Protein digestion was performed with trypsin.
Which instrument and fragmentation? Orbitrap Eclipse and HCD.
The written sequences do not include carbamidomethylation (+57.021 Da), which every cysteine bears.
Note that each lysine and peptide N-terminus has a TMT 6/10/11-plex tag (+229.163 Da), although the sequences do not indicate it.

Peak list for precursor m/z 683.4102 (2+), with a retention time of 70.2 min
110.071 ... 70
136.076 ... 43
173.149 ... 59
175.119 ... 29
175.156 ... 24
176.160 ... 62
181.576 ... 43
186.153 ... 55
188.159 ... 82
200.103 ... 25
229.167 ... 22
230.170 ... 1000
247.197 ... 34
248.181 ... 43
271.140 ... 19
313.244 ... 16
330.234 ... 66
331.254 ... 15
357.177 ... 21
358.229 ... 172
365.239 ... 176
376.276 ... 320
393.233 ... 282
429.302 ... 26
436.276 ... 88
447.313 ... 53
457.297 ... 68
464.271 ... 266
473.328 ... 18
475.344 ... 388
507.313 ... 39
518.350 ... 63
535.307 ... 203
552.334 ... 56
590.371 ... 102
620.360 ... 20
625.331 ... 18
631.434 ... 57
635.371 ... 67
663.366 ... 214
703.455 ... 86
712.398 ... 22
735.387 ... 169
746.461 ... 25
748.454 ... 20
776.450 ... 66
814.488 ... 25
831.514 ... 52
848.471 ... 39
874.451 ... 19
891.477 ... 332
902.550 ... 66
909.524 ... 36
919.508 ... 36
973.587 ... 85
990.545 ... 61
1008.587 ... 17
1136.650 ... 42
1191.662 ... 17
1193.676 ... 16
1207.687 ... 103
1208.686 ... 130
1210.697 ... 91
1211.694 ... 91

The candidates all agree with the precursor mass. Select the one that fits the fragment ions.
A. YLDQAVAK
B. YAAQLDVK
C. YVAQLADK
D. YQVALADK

B, namely YAAQLDVK. b and y ions matched to peaks: 6 for A, 14 for B, 4 for C and 6 for D.

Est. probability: 99%
Explained peaks: 230.170 [cleaved tag], 475.344 [y2], 891.477 [b6], 376.276 [y1], 393.233 [b1], 464.271 [b2], 663.366 [b4], 535.307 [b3], 365.239 [a1], 590.371 [y3], 436.276 [a2], 703.455 [y4], 973.587 [y7], 635.371 [a4], 902.550 [y6], 776.450 [b5], 990.545 [b7], 831.514 [y5], 136.076 [imm. Y], 507.313 [a3], 814.488 [y5-NH3], 200.103 [internal AQ], 357.177 [internal QLD], 748.454 [a5], 271.140 [internal AAQ], 874.451 [b6-NH3]